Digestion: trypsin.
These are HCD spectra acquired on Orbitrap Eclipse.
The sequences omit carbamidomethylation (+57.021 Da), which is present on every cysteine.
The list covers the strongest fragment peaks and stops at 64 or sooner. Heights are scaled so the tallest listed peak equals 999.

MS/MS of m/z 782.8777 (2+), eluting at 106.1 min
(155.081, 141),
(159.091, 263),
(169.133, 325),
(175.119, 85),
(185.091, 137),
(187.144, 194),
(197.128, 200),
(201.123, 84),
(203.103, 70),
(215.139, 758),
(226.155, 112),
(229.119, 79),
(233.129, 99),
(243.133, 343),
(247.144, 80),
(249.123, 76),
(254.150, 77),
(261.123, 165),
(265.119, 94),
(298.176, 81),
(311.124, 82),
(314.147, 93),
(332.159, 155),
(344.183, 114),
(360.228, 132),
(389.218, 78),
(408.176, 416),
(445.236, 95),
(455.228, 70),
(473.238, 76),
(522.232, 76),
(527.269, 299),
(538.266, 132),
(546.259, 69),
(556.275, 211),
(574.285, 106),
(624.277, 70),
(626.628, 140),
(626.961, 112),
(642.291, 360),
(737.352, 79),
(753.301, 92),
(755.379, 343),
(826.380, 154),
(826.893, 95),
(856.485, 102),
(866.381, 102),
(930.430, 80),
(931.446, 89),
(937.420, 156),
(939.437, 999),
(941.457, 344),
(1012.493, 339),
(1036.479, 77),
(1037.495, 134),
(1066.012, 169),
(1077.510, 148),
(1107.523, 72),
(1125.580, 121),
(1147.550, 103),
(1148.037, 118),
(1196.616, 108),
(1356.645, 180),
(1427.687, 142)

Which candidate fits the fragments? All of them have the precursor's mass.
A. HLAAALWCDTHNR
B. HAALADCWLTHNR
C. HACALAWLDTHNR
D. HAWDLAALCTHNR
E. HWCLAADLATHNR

Which one? C, HACALAWLDTHNR. Counting the matched b and y ions gives 4 for A, 4 for B, 10 for C, 4 for D and 3 for E.

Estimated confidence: firm
Annotation:
m/z 159.091: immonium W
m/z 175.119: y1
m/z 527.269: y4
m/z 642.291: y5
m/z 755.379: y6
m/z 941.457: y7
m/z 1012.493: y8
m/z 1125.580: y9
m/z 1196.616: y10
m/z 1356.645: y11
m/z 1427.687: y12